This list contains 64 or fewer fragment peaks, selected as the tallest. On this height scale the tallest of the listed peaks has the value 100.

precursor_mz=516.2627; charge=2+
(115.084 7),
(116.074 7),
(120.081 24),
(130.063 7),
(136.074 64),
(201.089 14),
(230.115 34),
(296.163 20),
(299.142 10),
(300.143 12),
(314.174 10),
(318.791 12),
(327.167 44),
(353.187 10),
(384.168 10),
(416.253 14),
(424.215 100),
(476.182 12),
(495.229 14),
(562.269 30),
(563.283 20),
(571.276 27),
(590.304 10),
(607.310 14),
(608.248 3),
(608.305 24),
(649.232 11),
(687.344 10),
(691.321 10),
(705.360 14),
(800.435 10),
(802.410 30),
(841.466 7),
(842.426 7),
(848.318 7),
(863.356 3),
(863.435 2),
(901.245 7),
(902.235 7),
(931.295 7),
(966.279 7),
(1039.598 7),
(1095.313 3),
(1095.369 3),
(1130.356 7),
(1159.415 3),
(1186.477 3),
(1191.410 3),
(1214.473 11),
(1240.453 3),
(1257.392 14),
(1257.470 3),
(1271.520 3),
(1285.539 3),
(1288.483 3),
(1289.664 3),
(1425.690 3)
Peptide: EAIFFPPPN
How sure: 99%
Formula: C51H70N10O13
Precursor mass error: -1.5 ppm
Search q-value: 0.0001
Neutral mass: 1030.511 Da
Peak identities: y(4) 424.215; y(3) 327.167; y(2) 230.115; b(7) 802.410; F immonium 120.081; b(5) 608.305; b(3)-H2O 296.163; b(2) 201.089; b(6) 705.360; b(3) 314.174; b(5)-H2O 590.304; b(6)-H2O 687.344

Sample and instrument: The sample material stems from Actinidia chinensis. The sample: material: extracellular vesicles from pollen; treatment: germinated pollen; medium: germination medium (10% sucrose, boric acid, calcium nitrate). The enzyme used for digestion was trypsin. The experiment used TripleTOF 6600 as its mass spectrometer.